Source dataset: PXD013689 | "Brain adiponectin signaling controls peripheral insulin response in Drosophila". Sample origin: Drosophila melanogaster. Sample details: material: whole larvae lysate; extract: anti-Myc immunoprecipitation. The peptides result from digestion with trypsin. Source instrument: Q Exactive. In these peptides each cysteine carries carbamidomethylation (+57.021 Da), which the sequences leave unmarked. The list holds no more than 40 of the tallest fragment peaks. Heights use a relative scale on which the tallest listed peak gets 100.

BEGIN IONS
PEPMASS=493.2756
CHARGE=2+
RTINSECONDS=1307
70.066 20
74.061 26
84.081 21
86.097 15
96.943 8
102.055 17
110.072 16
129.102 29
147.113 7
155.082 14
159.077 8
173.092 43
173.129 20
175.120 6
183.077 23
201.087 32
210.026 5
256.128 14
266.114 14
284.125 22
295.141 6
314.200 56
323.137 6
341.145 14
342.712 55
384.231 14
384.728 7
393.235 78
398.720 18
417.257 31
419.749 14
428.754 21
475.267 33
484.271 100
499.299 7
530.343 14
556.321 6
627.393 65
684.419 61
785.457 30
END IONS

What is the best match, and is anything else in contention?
{"EATGPLNRK": "confident, 99%"}

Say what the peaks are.
y1+ +K: 147.113
y3+ +NR: 417.257
y4+ +L: 530.343
y5+ +P: 627.393
y5++: 314.200
y6+ +G: 684.419
y6++: 342.712
y7+ +T: 785.457
y7++: 393.235
y8++ +A: 428.754
b2+ +EA: 201.087
y1-H2O+: 129.102
y7-H2O++: 384.231
y8-H2O++: 419.749
b2-H2O+: 183.077
b3-H2O+: 284.125
b4-H2O+: 341.145
a1+: 102.055
a2+: 173.092
precursor-H2O++: 484.271
int. GP: 155.082
int. TG: 159.077
int. TGP: 256.128
P immonium: 70.066
T immonium: 74.061
K-NH3 immonium: 84.081
L/I immonium: 86.097

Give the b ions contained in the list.
b2.

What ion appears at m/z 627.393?
What appears at m/z 627.393 is y5+, namely the last 5 residues (PLNRK), charge 1+.

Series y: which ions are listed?
y1, y3, y4, y5, y6, y7 and y8.

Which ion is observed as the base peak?
Peak at m/z 484.271, assigned precursor-H2O++: the whole peptide after loss of water.